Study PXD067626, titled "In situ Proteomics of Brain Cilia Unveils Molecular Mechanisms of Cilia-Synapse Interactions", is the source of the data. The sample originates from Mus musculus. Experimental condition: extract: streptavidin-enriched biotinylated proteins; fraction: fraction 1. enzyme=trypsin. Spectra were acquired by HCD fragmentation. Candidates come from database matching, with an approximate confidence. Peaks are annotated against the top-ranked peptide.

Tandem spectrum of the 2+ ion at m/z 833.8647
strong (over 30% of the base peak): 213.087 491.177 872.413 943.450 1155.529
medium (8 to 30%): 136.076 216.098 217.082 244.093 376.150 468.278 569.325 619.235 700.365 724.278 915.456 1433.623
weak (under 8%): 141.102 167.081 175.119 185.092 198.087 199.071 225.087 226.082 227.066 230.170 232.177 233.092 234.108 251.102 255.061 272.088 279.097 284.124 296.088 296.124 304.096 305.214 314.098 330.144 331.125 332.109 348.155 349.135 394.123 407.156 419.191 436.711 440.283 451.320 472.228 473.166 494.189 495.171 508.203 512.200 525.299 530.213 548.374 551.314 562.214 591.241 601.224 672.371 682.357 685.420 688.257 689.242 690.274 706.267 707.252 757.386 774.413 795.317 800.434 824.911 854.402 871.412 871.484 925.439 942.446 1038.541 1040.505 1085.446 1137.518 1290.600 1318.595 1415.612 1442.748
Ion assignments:
- 872.413: b5
- 943.450: b6
- 213.087: internal PD
- 1155.529: b8
- 491.177: internal PDYD
- 136.076: immonium Y
- 468.278: b1
- 569.325: b2
- 216.098: y2-H2O
- 700.365: b3
- 724.278: y6
- 217.082: y2-NH3
- 1433.623: b10
- 244.093: internal DQ
- 376.150: internal PDY
- 619.235: internal PDYDQ
- 915.456: a6
- 757.386: b4
- 1318.595: b9
- 279.097: internal DY
- 185.092: internal PD-CO
- 234.108: y2
- 332.109: y3-NH3
- 251.102: internal DY-CO
- 440.283: a1
- 706.267: y6-H2O
- 1290.600: a9
- 1137.518: b8-H2O
- 551.314: b2-H2O
- 707.252: y6-NH3
- 672.371: a3
- 305.214: cleaved tag
- 331.125: y3-H2O
- 284.124: internal DAP
- 407.156: internal YDQ
- 349.135: y3
- 925.439: b6-H2O
- 682.357: b3-H2O
- 394.123: internal DYD
- 854.402: b5-H2O
- 795.317: y7
- 304.096: internal MGD
- 512.200: y4
- 495.171: y4-NH3
- 1415.612: b10-H2O
- 1040.505: b7
- 494.189: y4-H2O
Ranked matches:
1) [TMTpro]-YTMGDAPDYDQS	near certain
Formula: C65[13C]7H104N14[15N]2O27S
Monoisotopic mass: 1665.7153 Da
Backbone bonds with an ion: 10 of 11
Measured neutral mass: 1665.715 Da